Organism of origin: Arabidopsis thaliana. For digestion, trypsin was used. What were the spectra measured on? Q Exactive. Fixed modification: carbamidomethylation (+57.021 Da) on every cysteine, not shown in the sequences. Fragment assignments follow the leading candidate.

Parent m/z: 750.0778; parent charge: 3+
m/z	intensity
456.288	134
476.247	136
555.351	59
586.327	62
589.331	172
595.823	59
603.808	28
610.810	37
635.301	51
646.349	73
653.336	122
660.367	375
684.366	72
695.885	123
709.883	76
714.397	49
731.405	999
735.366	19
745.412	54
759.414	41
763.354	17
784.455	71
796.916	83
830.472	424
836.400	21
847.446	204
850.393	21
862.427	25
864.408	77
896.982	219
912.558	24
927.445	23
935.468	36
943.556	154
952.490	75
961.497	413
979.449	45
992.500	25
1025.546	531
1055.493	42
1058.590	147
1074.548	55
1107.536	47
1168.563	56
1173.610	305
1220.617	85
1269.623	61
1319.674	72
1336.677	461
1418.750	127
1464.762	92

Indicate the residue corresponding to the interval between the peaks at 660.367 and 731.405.
The spacing comes out at 71.038. That corresponds to alanine (A), residue mass 71.037.

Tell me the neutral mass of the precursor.
The value is 2247.212 Da, the product of (m/z − 1.00728) and 3.

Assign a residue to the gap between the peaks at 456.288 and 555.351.
Observed 99.063, residue mass 99.068, matched to valine (V).

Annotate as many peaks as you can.
b4+ at 456.288 | y4+ at 476.247 | b5+ at 555.351 | y5+ at 589.331 | b11++ at 595.823 | b12++ at 653.336 | y6+ at 660.367 | b13++ at 709.883 | y7+ at 731.405 | b14++ at 759.414 | b8+ at 784.455 | y15++ at 796.916 | y8+ at 830.472 | y16++ at 847.446 | y17++ at 896.982 | b9+ at 912.558 | y9+ at 943.556 | y18-H2O++ at 952.490 | y18++ at 961.497 | y19++ at 1025.546 | y10+ at 1058.590 | y11+ at 1173.610 | y12+ at 1336.677 | b13+ at 1418.750 | y13+ at 1464.762

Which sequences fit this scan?
#1 VVKEVTGAKYDDLVAAIETAR	confident

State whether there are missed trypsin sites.
2 (after K3 and K9).

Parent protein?
Thioredoxin F1, chloroplastic (At3g02730, Q9XFH8), residues 153 to 173; the same sequence is also encoded elsewhere (other genes: 1).

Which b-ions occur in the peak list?
b4, b5, b8, b9, b11, b12, b13 and b14.